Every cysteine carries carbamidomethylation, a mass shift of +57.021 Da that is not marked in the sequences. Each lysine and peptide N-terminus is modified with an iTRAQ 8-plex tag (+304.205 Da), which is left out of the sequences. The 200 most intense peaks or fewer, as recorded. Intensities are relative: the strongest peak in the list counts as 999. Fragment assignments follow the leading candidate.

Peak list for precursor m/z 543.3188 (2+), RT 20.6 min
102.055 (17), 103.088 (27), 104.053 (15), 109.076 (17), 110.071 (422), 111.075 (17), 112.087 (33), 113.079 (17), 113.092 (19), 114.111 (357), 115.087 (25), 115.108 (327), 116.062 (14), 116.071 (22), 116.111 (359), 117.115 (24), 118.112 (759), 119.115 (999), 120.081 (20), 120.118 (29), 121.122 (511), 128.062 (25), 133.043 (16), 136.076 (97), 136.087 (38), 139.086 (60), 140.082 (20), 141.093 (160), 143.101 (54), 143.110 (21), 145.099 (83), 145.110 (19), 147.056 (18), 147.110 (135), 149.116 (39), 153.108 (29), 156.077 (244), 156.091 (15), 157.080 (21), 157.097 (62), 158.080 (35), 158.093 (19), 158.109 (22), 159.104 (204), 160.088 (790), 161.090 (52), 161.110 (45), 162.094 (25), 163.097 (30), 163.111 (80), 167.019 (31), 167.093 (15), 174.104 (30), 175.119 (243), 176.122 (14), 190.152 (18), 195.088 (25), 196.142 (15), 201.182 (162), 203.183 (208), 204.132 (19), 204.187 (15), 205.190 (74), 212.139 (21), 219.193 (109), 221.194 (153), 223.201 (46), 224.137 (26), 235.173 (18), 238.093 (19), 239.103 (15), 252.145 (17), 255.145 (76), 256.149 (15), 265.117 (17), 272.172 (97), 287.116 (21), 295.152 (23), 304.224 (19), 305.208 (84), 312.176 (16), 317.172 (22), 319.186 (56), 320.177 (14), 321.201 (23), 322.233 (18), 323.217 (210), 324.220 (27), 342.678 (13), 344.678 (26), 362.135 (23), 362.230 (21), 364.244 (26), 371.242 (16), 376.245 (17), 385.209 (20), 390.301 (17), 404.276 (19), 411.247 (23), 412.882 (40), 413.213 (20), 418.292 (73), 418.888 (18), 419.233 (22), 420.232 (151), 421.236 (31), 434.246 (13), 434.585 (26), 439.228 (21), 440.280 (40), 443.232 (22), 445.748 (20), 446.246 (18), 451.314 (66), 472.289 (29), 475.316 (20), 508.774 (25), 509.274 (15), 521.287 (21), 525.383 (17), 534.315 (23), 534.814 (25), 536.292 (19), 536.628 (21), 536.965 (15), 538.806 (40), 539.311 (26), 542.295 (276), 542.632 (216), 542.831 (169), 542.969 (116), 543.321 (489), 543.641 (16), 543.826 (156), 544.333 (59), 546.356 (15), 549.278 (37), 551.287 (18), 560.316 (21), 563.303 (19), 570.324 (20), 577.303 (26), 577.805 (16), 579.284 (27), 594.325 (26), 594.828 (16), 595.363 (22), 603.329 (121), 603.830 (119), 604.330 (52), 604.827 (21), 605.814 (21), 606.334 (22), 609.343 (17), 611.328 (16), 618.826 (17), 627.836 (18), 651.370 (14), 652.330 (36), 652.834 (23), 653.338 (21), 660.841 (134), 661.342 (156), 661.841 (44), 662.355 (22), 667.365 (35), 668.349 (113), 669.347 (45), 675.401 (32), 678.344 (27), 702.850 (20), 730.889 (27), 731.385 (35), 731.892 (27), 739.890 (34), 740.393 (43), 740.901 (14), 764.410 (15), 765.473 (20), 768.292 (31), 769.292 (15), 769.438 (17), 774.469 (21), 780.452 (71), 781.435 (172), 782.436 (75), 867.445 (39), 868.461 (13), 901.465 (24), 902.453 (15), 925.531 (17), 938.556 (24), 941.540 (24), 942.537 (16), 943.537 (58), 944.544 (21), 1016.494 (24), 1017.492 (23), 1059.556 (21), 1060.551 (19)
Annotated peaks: y1 +R 175.119, y2 +H 312.176, y3 +V 411.247, y5 +AE 611.328, y6 +G 668.349, b1 +I 418.292, b2 +G 475.316, b3 +A 546.356, b4 +E 675.401, b5 +V 774.469, y1-NH3 158.093, y2-NH3 295.152, a1 390.301, precursor-H2O(2+) 534.315, precursor-NH3(2+) 534.814, precursor(2+) 543.321, imm(E) 102.055, imm(H) 110.071, imm(R-NH3) 112.087, reporter ion 114.111, reporter ion 115.108, reporter ion 116.111, reporter ion 117.115, reporter ion 118.112, reporter ion 119.115, reporter ion 120.118, reporter ion 121.122, imm(H) iso1 111.075, y1 iso1 176.122, precursor(2+) iso1 543.826, y6 iso1 669.347
Proposed sequence: IGAEVHR (confidence 90%)
Modifications: only the fixed ones | Chemical formula: C40[13C]7H80N15[15N]O13 | Calculated mass: 1084.6296 Da | Error: -6.0 ppm | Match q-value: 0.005 | Protein: Methionine aminopeptidase (C7M84_014954, A0A423SS39) | Protein's organism: Penaeus vannamei

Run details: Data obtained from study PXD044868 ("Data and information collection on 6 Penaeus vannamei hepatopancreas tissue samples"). The origin of the sample is Penaeus vannamei. Digestion enzyme: trypsin. Which instrument? Q Exactive HF.